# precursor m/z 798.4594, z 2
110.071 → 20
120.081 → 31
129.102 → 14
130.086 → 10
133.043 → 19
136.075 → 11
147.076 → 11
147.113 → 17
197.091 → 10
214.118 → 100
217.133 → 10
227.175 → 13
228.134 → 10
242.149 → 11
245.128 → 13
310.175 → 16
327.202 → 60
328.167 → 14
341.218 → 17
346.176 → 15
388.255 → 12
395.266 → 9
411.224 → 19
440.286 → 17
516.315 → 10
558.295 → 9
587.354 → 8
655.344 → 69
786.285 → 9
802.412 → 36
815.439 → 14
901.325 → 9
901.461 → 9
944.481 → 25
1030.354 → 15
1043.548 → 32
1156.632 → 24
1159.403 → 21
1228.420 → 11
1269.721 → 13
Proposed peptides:
1) VNILLVENNAQLQK - high, 99%
Mods: none; Theoretical neutral mass: 1594.9043 Da; Mass error: -0.0 ppm; Matched intensity: 55%; Bonds covered: 10 of 13; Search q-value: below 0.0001; Precursor neutral mass: 1594.904 Da
Identified fragments: 129.102 = y1-H2O | 130.086 = y1-NH3 | 147.113 = y1 | 197.091 = b2-NH3 | 214.118 = b2 | 227.175 = int. IL | 228.134 = int. NI | 242.149 = int. QL | 310.175 = b3-NH3 | 327.202 = b3 | 341.218 = int. NIL | 388.255 = y3 | 440.286 = b4 | 516.315 = y4 | 587.354 = y5 | 815.439 = y7 | 944.481 = y8 | 1043.548 = y9 | 1156.632 = y10 | 1269.721 = y11

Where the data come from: Sample source (organism): Ovis aries. Recorded for this sample: strain: hair sheep. Peptides were produced with trypsin as the protease. These spectra were measured on Q Exactive Plus.